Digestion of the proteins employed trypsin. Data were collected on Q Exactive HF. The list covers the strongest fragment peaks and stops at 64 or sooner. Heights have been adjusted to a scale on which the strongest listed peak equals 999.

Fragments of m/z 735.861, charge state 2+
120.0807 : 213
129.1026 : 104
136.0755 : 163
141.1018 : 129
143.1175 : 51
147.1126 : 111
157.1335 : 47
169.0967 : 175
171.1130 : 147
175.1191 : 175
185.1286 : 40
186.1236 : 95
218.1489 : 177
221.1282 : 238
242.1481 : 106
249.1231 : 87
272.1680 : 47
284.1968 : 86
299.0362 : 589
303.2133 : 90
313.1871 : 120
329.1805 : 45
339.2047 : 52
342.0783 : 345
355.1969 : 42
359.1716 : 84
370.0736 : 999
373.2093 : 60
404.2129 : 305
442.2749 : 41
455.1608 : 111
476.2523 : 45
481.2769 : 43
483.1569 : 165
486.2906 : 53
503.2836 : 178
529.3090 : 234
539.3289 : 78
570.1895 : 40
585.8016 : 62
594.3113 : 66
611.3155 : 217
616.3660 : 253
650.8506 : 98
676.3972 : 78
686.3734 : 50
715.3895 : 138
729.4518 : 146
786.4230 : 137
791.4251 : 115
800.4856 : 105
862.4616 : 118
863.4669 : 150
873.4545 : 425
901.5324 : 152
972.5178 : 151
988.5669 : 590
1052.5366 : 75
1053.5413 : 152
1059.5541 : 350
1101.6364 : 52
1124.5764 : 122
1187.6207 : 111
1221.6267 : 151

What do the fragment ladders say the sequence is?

Neutral precursor mass: 1469.707 Da, from m/z 735.861 at charge 2+.

From the C-terminus, the y series, with water plus one proton (19.018) as its origin:
y1 147.1126: +128.0948 = K
y2 218.1489: +71.0363 = A
y? 404.2129: +186.0640 = possibly W, or A + D, or E + G
y? 503.2836: +99.0707 = V
y? 616.3660: +113.0824 = L/I
y? 729.4518: +113.0858 = L/I
y? 800.4856: +71.0338 = A
y? 901.5324: +101.0468 = T
y? 988.5669: +87.0345 = S
What is left from the last y ion to MH+: 482.15 = a stretch of undetermined residues

We read the b series from the N-terminus, starting from a proton (1.007):
b? 299.0362: +298.0289 = a stretch of undetermined residues
b? 370.0736: +71.0374 = A
b? 483.1569: +113.0833 = L/I
b? 570.1895: +87.0326 = S

That gives (298.0289 Da)ALSTALLV(186.0640 Da)AK; these steps do not settle the rest. I and L are not distinguished.

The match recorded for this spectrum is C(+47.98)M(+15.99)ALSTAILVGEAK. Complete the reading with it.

C(+47.98)M(+15.99) accounts for the 298.0289 gap (calc. 298.029).
GE accounts for the 186.0640 gap (calc. 186.064).
Whole peptide: calculated 1469.711 Da, measured 1469.707.

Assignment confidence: good
Identified fragments: 147.1126 y1, 218.1489 y2, 404.2129 y4, 503.2836 y5, 616.3660 y6, 729.4518 y7, 800.4856 y8, 901.5324 y9, 988.5669 y10, 299.0362 b2, 370.0736 b3, 483.1569 b4, 570.1895 b5, 129.1026 y1-H2O, 329.1805 y3-H2O, 342.0783 a3, 455.1608 a4, 157.1335 int AL-CO, 185.1286 int AL, 373.2093 int ALST